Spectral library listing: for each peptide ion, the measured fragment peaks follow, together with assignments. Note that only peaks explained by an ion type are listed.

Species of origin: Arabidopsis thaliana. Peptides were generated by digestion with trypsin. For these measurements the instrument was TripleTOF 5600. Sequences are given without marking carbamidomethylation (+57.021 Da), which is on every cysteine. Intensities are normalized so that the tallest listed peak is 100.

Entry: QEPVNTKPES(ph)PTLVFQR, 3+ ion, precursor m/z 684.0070
199.108 [7] (internal PT)
227.102 [11] (internal EP)
230.112 [22] (a2)
240.099 [25] (b2-H2O)
258.107 [27] (b2)
311.170 [25] (internal PVN)
338.133 [11] (b3-NH3)
344.195 [10] (internal NTK)
437.208 [15] (b4-NH3)
450.249 [33] (y3)
549.319 [46] (y4)
598.309 [29] (y15 3+)
662.401 [24] (y5)
763.457 [14] (y6)
798.889 [18] (y13 2+)
847.963 [22] (y15-H3PO4 2+)
860.499 [50] (y7)
896.955 [87] (y15 2+)
929.458 [6] (b16-H2O 2+)
929.528 [18] (y8-H3PO4)
1058.571 [16] (y9-H3PO4)
1155.623 [95] (y10-H3PO4)
1253.597 [37] (y10)
1384.782 [3] (y12-H3PO4)
2050.004 [100] (precursor)
Confidence: very strong